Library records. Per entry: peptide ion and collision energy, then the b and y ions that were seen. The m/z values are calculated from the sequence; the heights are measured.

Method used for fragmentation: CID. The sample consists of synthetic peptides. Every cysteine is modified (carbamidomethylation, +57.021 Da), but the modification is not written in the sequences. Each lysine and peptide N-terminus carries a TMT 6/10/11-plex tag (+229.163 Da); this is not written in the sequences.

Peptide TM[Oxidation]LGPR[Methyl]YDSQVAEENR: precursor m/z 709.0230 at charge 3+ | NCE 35
289.162 -- 340 <y2>
331.218 -- 50 <b1>
359.180 -- 10 <y6^2>
418.204 -- 170 <y3>
458.268 -- 40 <b6^2>
478.253 -- 100 <b2>
524.239 -- 10 <y9^2>
539.799 -- 10 <b7^2>
547.247 -- 60 <y4>
591.337 -- 80 <b3>
597.313 -- 999 <b8^2>
605.770 -- 30 <y10^2>
618.284 -- 180 <y5>
640.829 -- 50 <b9^2>
648.359 -- 110 <b4>
690.829 -- 160 <y11^2>
717.353 -- 100 <y6>
739.355 -- 40 <y12^2>
745.412 -- 40 <b5>
754.392 -- 160 <b11^2>
767.866 -- 100 <y13^2>
789.911 -- 140 <b12^2>
824.408 -- 100 <y14^2>
845.411 -- 90 <y7>
854.432 -- 290 <b13^2>
897.926 -- 40 <y15^2>
915.528 -- 50 <b6>
918.954 -- 889 <b14^2>
932.443 -- 689 <y8>
975.975 -- 110 <b15^2>
1047.470 -- 80 <y9>
1193.619 -- 30 <b8>
1210.533 -- 60 <y10>

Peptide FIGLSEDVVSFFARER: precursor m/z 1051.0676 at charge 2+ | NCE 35
377.239 -- 169 <b1>
490.323 -- 169 <b2>
506.272 -- 14 <y8^2>
547.344 -- 295 <b3>
555.806 -- 42 <y9^2>
660.428 -- 450 <b4>
677.841 -- 28 <y11^2>
678.368 -- 70 <y5>
721.357 -- 28 <y12^2>
747.460 -- 98 <b5>
777.899 -- 56 <y13^2>
806.410 -- 422 <y14^2>
825.437 -- 42 <y6>
862.952 -- 183 <y15^2>
876.503 -- 310 <b6>
899.490 -- 98 <b14^2>
912.469 -- 141 <y7>
964.012 -- 506 <b15^2>
991.530 -- 999 <b7>
1011.537 -- 253 <y8>
1090.598 -- 225 <b8>
1110.605 -- 676 <y9>
1189.667 -- 155 <b9>
1225.632 -- 169 <y10>
1276.699 -- 98 <b10>
1354.675 -- 42 <y11>
1423.767 -- 42 <b11>
1441.707 -- 98 <y12>
1554.791 -- 28 <y13>
1570.835 -- 70 <b12>
1611.812 -- 155 <y14>
1641.873 -- 42 <b13>
1724.897 -- 70 <y15>
1797.974 -- 42 <b14>
1927.016 -- 183 <b15>

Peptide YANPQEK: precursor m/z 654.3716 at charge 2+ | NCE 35
365.718 -- 150 <y4^2>
376.276 -- 340 <y1>
393.234 -- 320 <b1>
458.258 -- 10 <y6^2>
464.271 -- 320 <b2>
505.318 -- 160 <y2>
578.314 -- 879 <b3>
633.377 -- 210 <y3>
675.366 -- 30 <b4>
730.430 -- 999 <y4>
803.425 -- 110 <b5>
844.473 -- 350 <y5>
915.510 -- 410 <y6>
932.468 -- 230 <b6>

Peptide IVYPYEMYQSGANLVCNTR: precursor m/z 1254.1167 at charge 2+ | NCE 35
390.210 -- 30 <y3>
442.323 -- 420 <b2>
546.267 -- 10 <y10^2>
550.240 -- 90 <y4>
605.386 -- 569 <b3>
649.309 -- 60 <y5>
702.439 -- 10 <b4>
757.348 -- 20 <y13^2>
762.393 -- 100 <y6>
865.502 -- 80 <b5>
876.436 -- 80 <y7>
903.401 -- 70 <y15^2>
947.473 -- 50 <y8>
951.927 -- 40 <y16^2>
994.545 -- 250 <b6>
1004.494 -- 210 <y9>
1033.459 -- 50 <y17^2>
1082.993 -- 40 <y18^2>
1091.526 -- 250 <y10>
1125.585 -- 200 <b7>
1219.585 -- 210 <y11>
1288.649 -- 120 <b8>
1382.648 -- 270 <y12>
1416.707 -- 170 <b9>
1503.739 -- 60 <b10>
1513.689 -- 300 <y13>
1560.761 -- 40 <b11>
1631.798 -- 70 <b12>
1642.731 -- 140 <y14>
1745.841 -- 80 <b13>
1805.795 -- 60 <y15>
1858.925 -- 50 <b14>
1902.847 -- 999 <y16>
1957.993 -- 80 <b15>

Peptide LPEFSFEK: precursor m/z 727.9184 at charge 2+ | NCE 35
343.254 -- 330 <b1>
376.276 -- 90 <y1>
505.318 -- 50 <y2>
556.795 -- 50 <y7^2>
569.350 -- 80 <b3>
652.387 -- 50 <y3>
716.418 -- 30 <b4>
739.419 -- 70 <y4>
803.450 -- 20 <b5>
886.487 -- 150 <y5>
950.518 -- 20 <b6>
1015.530 -- 20 <y6>
1079.561 -- 60 <b7>
1112.583 -- 999 <y7>

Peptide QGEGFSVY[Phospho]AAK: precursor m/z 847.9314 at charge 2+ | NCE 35
358.229 -- 410 <b1>
376.276 -- 559 <y1>
415.250 -- 200 <b2>
447.313 -- 240 <y2>
518.350 -- 270 <y3>
544.293 -- 999 <b3>
601.314 -- 350 <b4>
669.321 -- 20 <y10^2>
748.383 -- 699 <b5>
761.380 -- 549 <y4>
835.415 -- 210 <b6>
860.448 -- 250 <y5>
934.483 -- 270 <b7>
947.480 -- 889 <y6>
1094.548 -- 210 <y7>
1151.570 -- 909 <y8>
1177.513 -- 150 <b8>
1248.550 -- 150 <b9>
1280.613 -- 20 <y9>
1319.587 -- 500 <b10>
1337.634 -- 490 <y10>